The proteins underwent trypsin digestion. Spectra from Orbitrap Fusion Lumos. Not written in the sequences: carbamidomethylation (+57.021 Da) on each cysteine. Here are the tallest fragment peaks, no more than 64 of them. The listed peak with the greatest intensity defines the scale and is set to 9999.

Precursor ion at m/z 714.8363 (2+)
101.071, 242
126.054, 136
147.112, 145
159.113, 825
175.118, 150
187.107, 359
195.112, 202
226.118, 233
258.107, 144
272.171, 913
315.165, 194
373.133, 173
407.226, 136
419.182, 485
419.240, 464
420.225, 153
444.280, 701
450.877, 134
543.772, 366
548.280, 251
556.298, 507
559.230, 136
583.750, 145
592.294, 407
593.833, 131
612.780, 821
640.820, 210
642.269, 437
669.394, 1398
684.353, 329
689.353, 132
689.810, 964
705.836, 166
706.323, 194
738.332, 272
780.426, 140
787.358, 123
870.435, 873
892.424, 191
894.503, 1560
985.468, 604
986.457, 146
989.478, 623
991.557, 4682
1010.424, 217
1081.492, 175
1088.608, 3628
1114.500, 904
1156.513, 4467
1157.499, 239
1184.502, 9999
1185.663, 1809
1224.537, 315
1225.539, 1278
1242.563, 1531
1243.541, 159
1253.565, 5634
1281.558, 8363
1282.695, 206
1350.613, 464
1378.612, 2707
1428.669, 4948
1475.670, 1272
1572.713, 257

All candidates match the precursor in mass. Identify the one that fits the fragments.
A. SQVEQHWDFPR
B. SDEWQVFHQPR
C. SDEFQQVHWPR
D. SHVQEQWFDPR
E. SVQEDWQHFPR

It is E, SVQEDWQHFPR. Matching the b and y ions to the spectrum gives 8 for A, 4 for B, 3 for C, 3 for D and 14 for E.

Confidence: high, 99%
Identified fragments: y1 at 175.118, y2 at 272.171, y3 at 419.240, y4 at 556.298, y5 at 684.353, y6 at 870.435, y7 at 985.468, y8 at 1114.500, y9 at 1242.563, b2 at 187.107, b3 at 315.165, b5 at 559.230, b8 at 1010.424, b9 at 1157.499, y9-H2O at 1224.537, y9-NH3 at 1225.539, y9-H2O++ at 612.780, a2 at 159.113, precursor-H2O++ at 705.836, precursor-NH3++ at 706.323, precursor at 1428.669, Q immonium at 101.071